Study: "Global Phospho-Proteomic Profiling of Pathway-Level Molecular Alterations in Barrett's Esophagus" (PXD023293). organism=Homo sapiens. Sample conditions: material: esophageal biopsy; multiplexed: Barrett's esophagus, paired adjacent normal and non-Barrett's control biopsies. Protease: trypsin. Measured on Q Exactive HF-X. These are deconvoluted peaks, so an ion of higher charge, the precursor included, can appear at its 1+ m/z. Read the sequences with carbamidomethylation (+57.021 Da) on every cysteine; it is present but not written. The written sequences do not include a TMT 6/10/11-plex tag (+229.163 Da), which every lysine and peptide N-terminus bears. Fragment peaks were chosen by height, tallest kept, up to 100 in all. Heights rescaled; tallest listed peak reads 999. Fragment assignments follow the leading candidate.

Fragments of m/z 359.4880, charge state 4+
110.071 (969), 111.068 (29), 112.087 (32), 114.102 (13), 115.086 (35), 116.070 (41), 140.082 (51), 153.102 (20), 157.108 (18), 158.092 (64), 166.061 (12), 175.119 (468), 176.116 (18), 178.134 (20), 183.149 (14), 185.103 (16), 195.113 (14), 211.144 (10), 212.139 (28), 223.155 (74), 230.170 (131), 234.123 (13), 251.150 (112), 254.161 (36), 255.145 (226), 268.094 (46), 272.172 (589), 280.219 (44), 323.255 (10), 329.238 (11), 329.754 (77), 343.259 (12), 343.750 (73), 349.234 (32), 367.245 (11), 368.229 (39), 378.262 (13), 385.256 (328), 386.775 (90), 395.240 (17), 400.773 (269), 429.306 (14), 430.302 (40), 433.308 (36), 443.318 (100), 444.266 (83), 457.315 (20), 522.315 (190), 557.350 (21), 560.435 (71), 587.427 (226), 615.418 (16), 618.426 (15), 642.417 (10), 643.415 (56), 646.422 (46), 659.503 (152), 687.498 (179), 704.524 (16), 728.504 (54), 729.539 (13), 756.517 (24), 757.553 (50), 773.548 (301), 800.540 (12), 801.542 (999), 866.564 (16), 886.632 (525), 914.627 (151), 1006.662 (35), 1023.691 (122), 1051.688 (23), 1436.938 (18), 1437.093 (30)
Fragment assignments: {"y1": 175.12, "y2": 272.17, "y3": 385.26, "y4": 522.32, "b1": 587.43, "b2 2+": 343.75, "b3": 800.54, "b3 2+": 400.77, "b4 2+": 457.32, "y1-H2O": 157.11, "y1-NH3": 158.09, "y2-H2O": 254.16, "y2-NH3": 255.15, "y3-H2O": 367.25, "y3-NH3": 368.23, "internal LP-CO": 183.15, "internal LP": 211.14, "internal LH-CO": 223.16, "internal LH": 251.15, "imm H": 110.07, "imm R-NH3": 112.09, "intact tag": 230.17}
Peptide matches:
#1 KVNLHLPR | 99%
Molecular formula: C60[13C]8H117N17[15N]2O14 | Mass error: -0.5 ppm | Bonds covered: 7 of 7 | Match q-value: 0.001 | From protein: Serpin B13 (SERPINB13, Q9UIV8) | Position in protein: 280-287 | Neutral mass: 1433.923 Da